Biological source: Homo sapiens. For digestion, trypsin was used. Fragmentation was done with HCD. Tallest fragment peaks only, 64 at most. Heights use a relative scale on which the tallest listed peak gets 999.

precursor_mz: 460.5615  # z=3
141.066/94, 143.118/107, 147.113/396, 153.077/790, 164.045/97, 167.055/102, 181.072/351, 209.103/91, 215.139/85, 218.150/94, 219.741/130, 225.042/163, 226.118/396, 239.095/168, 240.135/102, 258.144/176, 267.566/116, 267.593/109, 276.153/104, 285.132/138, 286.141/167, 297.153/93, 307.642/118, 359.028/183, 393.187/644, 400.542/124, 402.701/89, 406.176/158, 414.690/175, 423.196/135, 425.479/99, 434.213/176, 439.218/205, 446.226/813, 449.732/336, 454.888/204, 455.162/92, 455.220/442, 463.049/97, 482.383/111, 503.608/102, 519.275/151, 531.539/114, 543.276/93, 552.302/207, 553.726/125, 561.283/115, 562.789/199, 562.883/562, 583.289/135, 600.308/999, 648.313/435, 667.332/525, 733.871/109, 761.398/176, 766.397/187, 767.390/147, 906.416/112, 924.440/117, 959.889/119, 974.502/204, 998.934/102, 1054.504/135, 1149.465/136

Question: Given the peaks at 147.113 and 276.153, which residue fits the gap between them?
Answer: Peak-to-peak difference 129.040; matches glutamate (E), residue mass 129.043.

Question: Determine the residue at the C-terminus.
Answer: K, that is, lysine.

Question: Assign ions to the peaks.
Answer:
y1 +K	147.113
y2 +E	276.153
y3 +Y	439.218
y4 +I	552.302
y5 +D	667.332
y6 +V	766.397
y8 +AH	974.502
y10²⁺ +PQ	600.308
y10³⁺	400.542
b1 +(carb)-H	181.072
b5²⁺	307.642
b7²⁺ +VD	414.690
y2-H2O	258.144
b8-NH3	924.440
a1	153.077
precursor-NH3³⁺	454.888
PQA internal	297.153
AHVD internal	423.196
PQAH internal	434.213
PQAHVD internal	648.313

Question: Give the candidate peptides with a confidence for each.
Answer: (carb)-HPQAHVDIYEK
Est. probability: 99%